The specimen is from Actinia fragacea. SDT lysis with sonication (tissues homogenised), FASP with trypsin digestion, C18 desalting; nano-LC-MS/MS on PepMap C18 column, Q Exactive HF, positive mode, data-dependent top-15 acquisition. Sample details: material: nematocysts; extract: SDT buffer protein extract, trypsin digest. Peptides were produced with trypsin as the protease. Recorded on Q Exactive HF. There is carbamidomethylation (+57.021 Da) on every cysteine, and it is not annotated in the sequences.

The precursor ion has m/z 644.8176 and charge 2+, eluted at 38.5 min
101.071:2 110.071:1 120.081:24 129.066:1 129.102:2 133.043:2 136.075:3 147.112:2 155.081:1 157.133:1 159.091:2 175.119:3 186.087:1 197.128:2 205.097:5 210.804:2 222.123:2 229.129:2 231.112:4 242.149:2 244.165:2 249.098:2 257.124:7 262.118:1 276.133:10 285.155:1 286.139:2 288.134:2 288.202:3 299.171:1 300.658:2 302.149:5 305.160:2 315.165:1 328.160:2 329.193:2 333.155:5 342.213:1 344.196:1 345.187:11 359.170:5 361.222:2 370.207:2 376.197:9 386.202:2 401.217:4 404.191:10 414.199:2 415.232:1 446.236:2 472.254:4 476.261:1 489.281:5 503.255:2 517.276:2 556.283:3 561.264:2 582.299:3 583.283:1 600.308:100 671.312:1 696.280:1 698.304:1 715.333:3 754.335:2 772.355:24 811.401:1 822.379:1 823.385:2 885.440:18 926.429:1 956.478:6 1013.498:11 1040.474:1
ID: GAFGALGDPGTP[Oxidation]GR
Estimated confidence: moderate, 70%
Peak identities: 101.071 -> a2 | 120.081 -> immonium F | 129.066 -> b2 | 155.081 -> int(PG) | 175.119 -> y1 | 205.097 -> int(FG) | 242.149 -> int(GAL) | 276.133 -> b3 | 286.139 -> int(LGD) | 299.171 -> int(GALG) | 305.160 -> a4 | 328.160 -> y3-NH3 | 333.155 -> b4 | 345.187 -> y3 | 376.197 -> a5 | 404.191 -> b5 | 446.236 -> y4 | 489.281 -> a6 | 503.255 -> y5 | 517.276 -> b6 | 556.283 -> b7-H2O | 582.299 -> y6-H2O | 583.283 -> y6-NH3 | 600.308 -> y6 | 671.312 -> b8-H2O | 698.304 -> y7-NH3 | 715.333 -> y7 | 772.355 -> y8 | 885.440 -> y9 | 926.429 -> b11-H2O | 956.478 -> y10 | 1013.498 -> y11